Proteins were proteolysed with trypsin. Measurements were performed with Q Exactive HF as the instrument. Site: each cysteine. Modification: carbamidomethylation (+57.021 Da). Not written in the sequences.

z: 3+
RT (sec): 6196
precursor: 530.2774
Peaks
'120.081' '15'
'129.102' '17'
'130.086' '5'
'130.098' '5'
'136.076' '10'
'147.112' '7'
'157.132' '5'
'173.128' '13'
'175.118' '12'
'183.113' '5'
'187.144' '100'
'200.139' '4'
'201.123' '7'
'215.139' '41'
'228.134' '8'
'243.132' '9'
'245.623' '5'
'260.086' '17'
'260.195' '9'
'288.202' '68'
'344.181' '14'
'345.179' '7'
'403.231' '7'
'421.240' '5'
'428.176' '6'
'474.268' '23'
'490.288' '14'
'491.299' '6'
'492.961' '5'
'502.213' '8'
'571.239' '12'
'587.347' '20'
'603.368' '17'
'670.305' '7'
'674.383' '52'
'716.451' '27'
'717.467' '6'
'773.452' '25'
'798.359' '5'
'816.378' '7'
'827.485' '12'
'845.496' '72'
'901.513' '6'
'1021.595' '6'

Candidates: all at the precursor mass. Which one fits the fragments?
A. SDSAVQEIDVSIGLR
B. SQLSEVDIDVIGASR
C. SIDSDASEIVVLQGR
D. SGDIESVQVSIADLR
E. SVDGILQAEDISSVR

SGDIESVQVSIADLR, choice D. The counts of b and y ions that match are 2 for A, 1 for B, 2 for C, 11 for D and 1 for E.

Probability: 0.99
Interpreted peaks: y1 = 175.118, b3 = 260.086, y2 = 288.202, y3 = 403.231, y4 = 474.268, b5 = 502.213, b6-H2O = 571.239, y5 = 587.347, b7-H2O = 670.305, y6 = 674.383, y7 = 773.452, b8-H2O = 798.359, b8 = 816.378, y8 = 901.513